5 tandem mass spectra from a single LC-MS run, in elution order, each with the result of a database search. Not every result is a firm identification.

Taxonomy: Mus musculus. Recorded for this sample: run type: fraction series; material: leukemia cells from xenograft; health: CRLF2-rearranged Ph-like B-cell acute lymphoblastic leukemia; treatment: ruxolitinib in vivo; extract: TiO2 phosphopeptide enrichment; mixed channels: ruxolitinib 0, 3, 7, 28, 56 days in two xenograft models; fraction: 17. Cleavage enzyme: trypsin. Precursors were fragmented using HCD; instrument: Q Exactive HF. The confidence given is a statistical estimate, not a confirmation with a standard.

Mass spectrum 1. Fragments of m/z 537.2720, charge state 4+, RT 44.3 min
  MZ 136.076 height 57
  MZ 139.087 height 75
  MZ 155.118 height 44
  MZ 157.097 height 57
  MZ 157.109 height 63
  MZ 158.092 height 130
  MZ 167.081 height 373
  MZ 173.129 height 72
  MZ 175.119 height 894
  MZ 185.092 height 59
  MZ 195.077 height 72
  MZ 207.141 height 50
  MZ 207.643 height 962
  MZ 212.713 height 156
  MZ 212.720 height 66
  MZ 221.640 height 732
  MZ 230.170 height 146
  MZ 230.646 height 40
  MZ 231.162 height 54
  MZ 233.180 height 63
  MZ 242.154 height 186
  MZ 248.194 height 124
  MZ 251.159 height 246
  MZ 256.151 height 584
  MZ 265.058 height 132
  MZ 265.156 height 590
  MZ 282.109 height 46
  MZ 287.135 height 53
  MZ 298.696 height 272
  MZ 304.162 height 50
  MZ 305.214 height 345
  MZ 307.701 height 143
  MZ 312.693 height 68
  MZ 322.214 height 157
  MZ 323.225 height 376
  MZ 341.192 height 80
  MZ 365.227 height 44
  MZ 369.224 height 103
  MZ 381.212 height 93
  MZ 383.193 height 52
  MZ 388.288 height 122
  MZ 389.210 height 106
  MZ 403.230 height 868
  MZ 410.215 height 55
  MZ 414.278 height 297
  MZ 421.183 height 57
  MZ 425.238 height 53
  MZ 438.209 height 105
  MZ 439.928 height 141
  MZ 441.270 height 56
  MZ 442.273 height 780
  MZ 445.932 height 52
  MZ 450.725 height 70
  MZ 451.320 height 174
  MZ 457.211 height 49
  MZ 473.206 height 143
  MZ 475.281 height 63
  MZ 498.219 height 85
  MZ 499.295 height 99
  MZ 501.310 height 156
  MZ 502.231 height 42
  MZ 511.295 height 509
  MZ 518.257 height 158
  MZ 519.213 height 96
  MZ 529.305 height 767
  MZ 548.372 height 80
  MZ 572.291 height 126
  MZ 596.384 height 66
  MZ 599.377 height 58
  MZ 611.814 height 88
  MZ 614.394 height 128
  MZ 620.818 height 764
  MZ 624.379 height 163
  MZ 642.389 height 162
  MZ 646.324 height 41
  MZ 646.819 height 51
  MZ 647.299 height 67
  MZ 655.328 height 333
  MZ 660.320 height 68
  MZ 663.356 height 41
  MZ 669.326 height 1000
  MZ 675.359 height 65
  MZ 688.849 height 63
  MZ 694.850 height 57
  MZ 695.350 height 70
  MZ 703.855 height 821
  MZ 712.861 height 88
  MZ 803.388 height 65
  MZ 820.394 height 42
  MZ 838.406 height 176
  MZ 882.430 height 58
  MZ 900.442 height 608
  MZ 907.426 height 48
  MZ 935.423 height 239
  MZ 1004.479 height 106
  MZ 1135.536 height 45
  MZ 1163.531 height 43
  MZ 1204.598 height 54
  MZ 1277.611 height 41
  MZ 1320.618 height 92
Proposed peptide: [TMTpro]-HSLPS[Phospho]PSRPGVEDVER
Match probability: 0.98
Next best: nothing close
Theoretical neutral mass: 2145.0540 Da | Precursor mass error: +2.3 ppm | Share of listed intensity explained: 60% | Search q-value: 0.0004
Ion assignments: {"175.119": "y1", "304.162": "y2", "403.230": "y3", "518.257": "y4", "647.299": "y5", "803.388": "y7", "900.442": "y8", "450.725": "y8^2+", "572.291": "y10^2+", "620.818": "y11^2+", "502.231": "y13^3+", "442.273": "b1", "221.640": "b1^2+", "529.305": "b2", "265.156": "b2^2+", "642.389": "b3", "157.109": "y1-H2O", "158.092": "y1-NH3", "287.135": "y2-NH3", "882.430": "y8-H2O", "611.814": "y11-H2O^2+", "655.328": "y12-H3PO4^2+", "703.855": "y13-H3PO4^2+", "511.295": "b2-H2O", "256.151": "b2-H2O^2+", "624.379": "b3-H2O", "312.693": "b3-H2O^2+", "414.278": "a1", "501.310": "a2", "614.394": "a3", "157.097": "internal-GV", "167.081": "internal-PS-H2O", "185.092": "internal-PS", "265.058": "internal-PS[Phospho]", "341.192": "internal-PSR", "383.193": "internal-PGVE", "498.219": "internal-PGVED", "305.214": "tag ion"}

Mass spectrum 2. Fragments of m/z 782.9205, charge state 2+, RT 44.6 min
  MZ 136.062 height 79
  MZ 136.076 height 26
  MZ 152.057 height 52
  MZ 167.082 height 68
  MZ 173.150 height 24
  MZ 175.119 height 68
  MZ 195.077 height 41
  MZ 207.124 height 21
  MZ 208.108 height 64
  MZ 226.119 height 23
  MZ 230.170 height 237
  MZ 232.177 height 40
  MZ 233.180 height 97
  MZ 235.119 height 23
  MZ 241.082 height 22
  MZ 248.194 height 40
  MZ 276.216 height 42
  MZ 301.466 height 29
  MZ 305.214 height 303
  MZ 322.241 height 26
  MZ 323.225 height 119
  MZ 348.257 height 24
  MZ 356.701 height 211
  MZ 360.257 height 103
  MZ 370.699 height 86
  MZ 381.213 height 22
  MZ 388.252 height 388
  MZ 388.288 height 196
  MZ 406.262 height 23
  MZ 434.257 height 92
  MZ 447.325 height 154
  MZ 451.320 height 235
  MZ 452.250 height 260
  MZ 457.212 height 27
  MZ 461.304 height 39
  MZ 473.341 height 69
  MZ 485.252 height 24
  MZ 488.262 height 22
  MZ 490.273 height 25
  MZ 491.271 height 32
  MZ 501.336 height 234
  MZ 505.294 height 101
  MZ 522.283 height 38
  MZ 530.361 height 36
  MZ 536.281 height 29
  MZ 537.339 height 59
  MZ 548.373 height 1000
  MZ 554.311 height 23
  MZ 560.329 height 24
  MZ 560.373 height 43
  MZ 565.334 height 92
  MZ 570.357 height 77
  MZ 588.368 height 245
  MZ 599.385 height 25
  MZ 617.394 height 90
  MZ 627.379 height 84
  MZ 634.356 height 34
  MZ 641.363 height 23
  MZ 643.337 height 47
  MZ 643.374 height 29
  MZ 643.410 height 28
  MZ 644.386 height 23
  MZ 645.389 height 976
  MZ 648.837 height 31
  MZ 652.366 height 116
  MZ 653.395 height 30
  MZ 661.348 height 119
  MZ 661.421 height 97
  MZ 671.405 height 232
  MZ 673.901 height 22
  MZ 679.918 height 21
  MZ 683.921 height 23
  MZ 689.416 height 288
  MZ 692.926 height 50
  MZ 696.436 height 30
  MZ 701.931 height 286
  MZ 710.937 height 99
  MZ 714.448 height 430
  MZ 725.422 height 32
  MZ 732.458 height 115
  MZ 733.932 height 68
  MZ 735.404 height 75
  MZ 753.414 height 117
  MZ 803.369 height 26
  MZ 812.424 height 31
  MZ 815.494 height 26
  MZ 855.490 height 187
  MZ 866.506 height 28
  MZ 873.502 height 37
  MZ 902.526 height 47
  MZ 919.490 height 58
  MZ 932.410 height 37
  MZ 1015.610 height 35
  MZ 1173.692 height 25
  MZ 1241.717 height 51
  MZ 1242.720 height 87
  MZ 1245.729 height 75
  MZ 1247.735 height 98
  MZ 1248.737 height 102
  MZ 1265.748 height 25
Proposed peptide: [TMTpro]-M[Oxidation]ISTPS[Phospho]PK[TMTpro]
Match probability: 0.99
Next best: nothing close
Theoretical neutral mass: 1563.8229 Da | Precursor mass error: +2.3 ppm | Share of listed intensity explained: 39%
Ion assignments: {"451.320": "y1", "548.373": "y2", "812.424": "y4", "452.250": "b1", "565.334": "b2", "652.366": "b3", "753.414": "b4", "530.361": "y2-H2O", "617.394": "y3-H3PO4", "714.448": "y4-H3PO4", "815.494": "y5-H3PO4", "902.526": "y6-H3PO4", "1015.610": "y7-H3PO4", "501.336": "b2-CH4SO", "588.368": "b3-CH4SO", "634.356": "b3-H2O", "689.416": "b4-CH4SO", "735.404": "b4-H2O", "919.490": "b6-H3PO4", "537.339": "a2", "725.422": "a4", "733.932": "precursor-H3PO4^2+", "305.214": "tag ion"}

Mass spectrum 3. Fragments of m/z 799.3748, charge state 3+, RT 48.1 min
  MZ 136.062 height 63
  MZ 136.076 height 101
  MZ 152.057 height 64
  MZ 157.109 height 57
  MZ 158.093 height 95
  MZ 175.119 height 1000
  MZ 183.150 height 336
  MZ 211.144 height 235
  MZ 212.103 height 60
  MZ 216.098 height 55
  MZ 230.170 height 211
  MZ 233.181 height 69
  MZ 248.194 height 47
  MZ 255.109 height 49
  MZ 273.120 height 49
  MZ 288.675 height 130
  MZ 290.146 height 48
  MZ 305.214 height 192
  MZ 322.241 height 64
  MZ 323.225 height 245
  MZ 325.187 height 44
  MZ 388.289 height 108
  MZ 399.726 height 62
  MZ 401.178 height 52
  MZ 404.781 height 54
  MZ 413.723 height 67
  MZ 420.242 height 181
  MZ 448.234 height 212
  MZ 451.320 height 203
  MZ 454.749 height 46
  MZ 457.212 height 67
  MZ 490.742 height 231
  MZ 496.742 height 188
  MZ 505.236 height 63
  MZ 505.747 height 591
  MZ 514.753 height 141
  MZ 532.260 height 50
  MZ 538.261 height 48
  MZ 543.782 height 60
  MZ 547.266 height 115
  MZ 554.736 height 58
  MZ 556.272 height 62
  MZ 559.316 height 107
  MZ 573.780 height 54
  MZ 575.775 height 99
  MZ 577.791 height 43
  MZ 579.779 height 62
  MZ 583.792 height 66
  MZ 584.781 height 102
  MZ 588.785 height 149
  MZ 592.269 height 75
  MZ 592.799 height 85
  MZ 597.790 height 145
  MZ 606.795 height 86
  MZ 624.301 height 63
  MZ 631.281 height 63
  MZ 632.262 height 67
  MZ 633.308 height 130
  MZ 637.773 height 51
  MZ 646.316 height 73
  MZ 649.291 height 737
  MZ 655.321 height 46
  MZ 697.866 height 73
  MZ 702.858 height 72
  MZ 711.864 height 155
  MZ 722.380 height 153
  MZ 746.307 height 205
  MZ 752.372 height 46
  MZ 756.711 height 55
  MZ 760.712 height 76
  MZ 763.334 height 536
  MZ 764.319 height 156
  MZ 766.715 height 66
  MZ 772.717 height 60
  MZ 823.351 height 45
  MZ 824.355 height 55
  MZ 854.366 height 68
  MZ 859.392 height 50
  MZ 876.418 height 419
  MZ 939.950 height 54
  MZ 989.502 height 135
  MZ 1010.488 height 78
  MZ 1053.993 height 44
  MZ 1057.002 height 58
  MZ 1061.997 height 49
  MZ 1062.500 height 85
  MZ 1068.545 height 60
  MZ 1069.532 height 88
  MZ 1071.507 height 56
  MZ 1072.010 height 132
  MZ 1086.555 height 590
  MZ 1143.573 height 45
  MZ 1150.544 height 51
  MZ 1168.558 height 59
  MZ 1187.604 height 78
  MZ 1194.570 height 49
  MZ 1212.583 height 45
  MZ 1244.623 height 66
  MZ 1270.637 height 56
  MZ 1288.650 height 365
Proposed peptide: [TMTpro]-DRYSS[Phospho]DTTPLLNGSSQDR
Match probability: 0.90
Next best: [TMTpro]-DRYS[Phospho]SDTTPLLNGSSQDR 0.10
Theoretical neutral mass: 2395.0978 Da | Precursor mass error: +2.0 ppm | Share of listed intensity explained: 63% | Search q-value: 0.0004
Ion assignments under the best match: {"175.119": "y1", "290.146": "y2", "505.236": "y4", "592.269": "y5", "649.291": "y6", "763.334": "y7", "876.418": "y8", "989.502": "y9", "1086.555": "y10", "543.782": "y10^2+", "1187.604": "y11", "1288.650": "y12", "420.242": "b1", "288.675": "b2^2+", "413.723": "b4^2+", "554.736": "b6^2+", "1053.993": "b16^2+", "157.109": "y1-H2O", "158.093": "y1-NH3", "273.120": "y2-NH3", "401.178": "y3-NH3", "631.281": "y6-H2O", "632.262": "y6-NH3", "746.307": "y7-NH3", "859.392": "y8-NH3", "1068.545": "y10-H2O", "1069.532": "y10-NH3", "1270.637": "y12-H2O", "939.950": "y17-H3PO4^2+", "559.316": "b2-NH3", "722.380": "b3-NH3", "448.234": "b5-H3PO4^2+", "1010.488": "b6-H3PO4", "505.747": "b6-H3PO4^2+", "556.272": "b7-H3PO4^2+", "1212.583": "b8-H3PO4", "606.795": "b8-H3PO4^2+", "655.321": "b9-H3PO4^2+", "711.864": "b10-H3PO4^2+", "766.715": "precursor-H3PO4^3+", "183.150": "internal-PL-CO", "211.144": "internal-PL", "216.098": "internal-SQ", "136.076": "immonium Y", "305.214": "tag ion"}

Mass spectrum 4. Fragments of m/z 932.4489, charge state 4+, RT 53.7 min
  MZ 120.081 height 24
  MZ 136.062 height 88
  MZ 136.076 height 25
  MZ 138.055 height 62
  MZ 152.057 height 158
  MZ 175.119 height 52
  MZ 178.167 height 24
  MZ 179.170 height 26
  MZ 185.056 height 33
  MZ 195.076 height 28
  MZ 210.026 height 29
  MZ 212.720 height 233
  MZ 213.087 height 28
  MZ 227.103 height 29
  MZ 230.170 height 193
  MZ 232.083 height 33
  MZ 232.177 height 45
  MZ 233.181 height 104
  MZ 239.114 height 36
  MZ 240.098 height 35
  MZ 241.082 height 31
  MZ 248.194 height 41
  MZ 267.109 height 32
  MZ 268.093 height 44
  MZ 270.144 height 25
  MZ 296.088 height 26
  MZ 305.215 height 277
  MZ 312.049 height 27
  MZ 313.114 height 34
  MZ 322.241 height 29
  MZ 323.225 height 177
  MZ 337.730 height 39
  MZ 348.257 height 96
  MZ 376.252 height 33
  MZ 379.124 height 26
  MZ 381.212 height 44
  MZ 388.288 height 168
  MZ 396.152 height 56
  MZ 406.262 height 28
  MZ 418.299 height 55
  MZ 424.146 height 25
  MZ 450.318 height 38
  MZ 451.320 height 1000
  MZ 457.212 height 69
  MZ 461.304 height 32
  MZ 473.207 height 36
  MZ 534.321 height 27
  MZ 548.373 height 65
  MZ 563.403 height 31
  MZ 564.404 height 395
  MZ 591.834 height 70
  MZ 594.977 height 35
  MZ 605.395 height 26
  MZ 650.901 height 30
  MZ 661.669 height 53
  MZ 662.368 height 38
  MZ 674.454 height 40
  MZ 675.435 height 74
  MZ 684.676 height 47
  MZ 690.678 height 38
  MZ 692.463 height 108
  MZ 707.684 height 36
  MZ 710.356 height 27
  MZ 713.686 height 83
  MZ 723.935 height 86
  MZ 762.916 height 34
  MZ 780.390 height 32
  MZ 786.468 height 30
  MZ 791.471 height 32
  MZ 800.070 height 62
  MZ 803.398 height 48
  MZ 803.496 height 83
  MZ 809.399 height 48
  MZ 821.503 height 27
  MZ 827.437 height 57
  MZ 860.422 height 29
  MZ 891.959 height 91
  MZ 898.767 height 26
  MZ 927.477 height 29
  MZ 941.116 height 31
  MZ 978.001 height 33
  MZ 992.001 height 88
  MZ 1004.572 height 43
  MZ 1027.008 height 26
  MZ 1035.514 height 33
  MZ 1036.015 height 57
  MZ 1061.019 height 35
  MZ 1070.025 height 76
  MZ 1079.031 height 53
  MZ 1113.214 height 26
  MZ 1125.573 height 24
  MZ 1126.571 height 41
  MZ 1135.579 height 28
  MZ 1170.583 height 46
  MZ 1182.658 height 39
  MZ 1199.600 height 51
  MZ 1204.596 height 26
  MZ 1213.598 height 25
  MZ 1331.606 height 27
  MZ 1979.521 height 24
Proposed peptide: [TMTpro]-SK[TMTpro]NEDRGEEEAESS[Phospho]ISSTS[Phospho]NEQLK[TMTpro]
Match probability: 0.35
Next best: [TMTpro]-SK[TMTpro]NEDRGEEEAESSISS[Phospho]TS[Phospho]NEQLK[TMTpro] 0.20; [TMTpro]-SK[TMTpro]NEDRGEEEAESSIS[Phospho]STS[Phospho]NEQLK[TMTpro] 0.15; [TMTpro]-SK[TMTpro]NEDRGEEEAESSISST[Phospho]S[Phospho]NEQLK[TMTpro] 0.05
Ion assignments under the best match: {"451.320": "y1", "564.404": "y2", "692.463": "y3", "821.503": "y4", "534.321": "b4^2+", "1182.658": "b5", "591.834": "b5^2+", "762.916": "b8^2+", "827.437": "b9^2+", "891.959": "b10^2+", "594.977": "b10^3+", "927.477": "b11^2+", "992.001": "b12^2+", "661.669": "b12^3+", "1035.514": "b13^2+", "690.678": "b13^3+", "674.454": "y3-H2O", "675.435": "y3-NH3", "803.496": "y4-H2O", "1004.572": "y6-H3PO4", "780.390": "y11-H3PO4^2+", "1027.008": "b13-NH3^2+", "1070.025": "b14-H3PO4^2+", "1126.571": "b15-H3PO4^2+", "1213.598": "b17-H3PO4^2+", "305.215": "tag ion", "1036.015": "b13^2+ iso1"}

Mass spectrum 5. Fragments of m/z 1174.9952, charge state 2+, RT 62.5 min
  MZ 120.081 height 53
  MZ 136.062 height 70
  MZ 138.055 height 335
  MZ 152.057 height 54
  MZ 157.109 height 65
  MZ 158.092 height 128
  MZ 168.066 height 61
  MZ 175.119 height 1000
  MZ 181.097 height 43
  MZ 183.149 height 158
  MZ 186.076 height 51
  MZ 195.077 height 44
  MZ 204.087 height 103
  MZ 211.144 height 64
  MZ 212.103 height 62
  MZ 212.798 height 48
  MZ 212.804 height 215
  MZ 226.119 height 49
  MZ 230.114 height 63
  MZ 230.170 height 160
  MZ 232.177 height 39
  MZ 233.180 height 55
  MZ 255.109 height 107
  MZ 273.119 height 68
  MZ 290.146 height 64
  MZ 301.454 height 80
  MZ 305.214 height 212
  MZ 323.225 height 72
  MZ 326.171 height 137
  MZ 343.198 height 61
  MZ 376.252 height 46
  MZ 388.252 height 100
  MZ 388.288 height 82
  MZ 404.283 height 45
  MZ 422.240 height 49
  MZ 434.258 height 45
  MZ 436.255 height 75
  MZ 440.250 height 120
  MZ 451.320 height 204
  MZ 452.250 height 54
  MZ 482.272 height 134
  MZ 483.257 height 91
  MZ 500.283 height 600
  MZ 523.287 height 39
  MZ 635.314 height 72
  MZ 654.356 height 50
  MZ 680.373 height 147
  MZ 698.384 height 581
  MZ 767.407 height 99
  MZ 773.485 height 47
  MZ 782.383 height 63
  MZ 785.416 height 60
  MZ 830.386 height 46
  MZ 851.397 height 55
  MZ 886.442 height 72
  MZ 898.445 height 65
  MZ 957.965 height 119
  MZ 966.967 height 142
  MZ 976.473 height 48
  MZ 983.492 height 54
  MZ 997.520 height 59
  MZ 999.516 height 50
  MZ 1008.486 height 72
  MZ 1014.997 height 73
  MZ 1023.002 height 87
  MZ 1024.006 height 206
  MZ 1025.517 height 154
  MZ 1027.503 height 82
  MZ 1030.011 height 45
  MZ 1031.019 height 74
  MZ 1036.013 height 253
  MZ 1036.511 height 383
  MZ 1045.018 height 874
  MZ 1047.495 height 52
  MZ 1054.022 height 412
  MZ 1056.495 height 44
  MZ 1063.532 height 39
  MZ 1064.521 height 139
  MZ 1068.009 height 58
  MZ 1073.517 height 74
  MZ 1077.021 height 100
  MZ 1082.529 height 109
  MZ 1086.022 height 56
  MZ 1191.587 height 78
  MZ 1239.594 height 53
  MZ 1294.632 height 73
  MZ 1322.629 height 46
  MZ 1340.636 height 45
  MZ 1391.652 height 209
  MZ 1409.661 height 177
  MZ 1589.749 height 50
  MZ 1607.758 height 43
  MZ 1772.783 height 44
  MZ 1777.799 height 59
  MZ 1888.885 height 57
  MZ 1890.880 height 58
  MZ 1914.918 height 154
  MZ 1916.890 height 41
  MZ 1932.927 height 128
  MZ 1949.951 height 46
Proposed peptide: [TMTpro]-MSC[Carbamidomethyl]FSRPS[Phospho]M[Oxidation]S[Phospho]PTPLDR
Match probability: 0.95
Next best: nothing close
Theoretical neutral mass: 2347.9726 Da | Precursor mass error: +1.4 ppm | Share of listed intensity explained: 31% | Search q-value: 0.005
Ion assignments: {"175.119": "y1", "290.146": "y2", "500.283": "y4", "698.384": "y6", "436.255": "b1", "523.287": "b2", "830.386": "b4", "1073.517": "b6", "157.109": "y1-H2O", "158.092": "y1-NH3", "273.119": "y2-NH3", "482.272": "y4-H2O", "483.257": "y4-NH3", "680.373": "y6-H2O", "767.407": "y7-H3PO4", "1056.495": "b6-NH3", "1239.594": "b8-H3PO4", "326.171": "internal-PLD", "120.081": "immonium F", "305.214": "tag ion"}